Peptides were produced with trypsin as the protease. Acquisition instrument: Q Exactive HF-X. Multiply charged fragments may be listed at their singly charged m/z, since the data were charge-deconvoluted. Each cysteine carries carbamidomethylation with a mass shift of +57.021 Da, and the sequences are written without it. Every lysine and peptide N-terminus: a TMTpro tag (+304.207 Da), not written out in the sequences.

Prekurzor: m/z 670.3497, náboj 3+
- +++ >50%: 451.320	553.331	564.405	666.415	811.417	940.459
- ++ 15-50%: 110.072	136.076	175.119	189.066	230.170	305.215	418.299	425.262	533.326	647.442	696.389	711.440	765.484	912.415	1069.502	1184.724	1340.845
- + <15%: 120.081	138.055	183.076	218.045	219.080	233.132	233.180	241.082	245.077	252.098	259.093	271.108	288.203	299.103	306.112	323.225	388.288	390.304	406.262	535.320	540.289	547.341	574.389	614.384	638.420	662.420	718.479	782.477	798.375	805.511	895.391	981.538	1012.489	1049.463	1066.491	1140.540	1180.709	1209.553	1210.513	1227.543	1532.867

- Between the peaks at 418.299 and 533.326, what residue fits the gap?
  A difference of 115.027 is observed; it matches aspartate (D), residue mass 115.027.

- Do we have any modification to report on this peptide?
  Yes - oxidation on M10.

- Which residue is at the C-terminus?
  Lysine, symbol K.

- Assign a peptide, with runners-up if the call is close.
  LDYDEEASAM[Oxidation]LK - 0.99

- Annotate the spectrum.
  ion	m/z
y1+	451.320
y2+	564.405
y3+	711.440
y4+	782.477
b1+	418.299
b2+	533.326
b3+	696.389
b4+	811.417
b5+	940.459
b6+	1069.502
b7+	1140.540
y3-CH4SO+	647.442
y4-CH4SO+	718.479
y5-CH4SO+	805.511
b8-H2O+	1209.553
a1+	390.304
internal AM[Oxidation]	219.080
internal EE-H2O	241.082
internal DE	245.077
internal EE	259.093
internal SAM[Oxidation]	306.112
imm(Y)	136.076
intact tag	305.215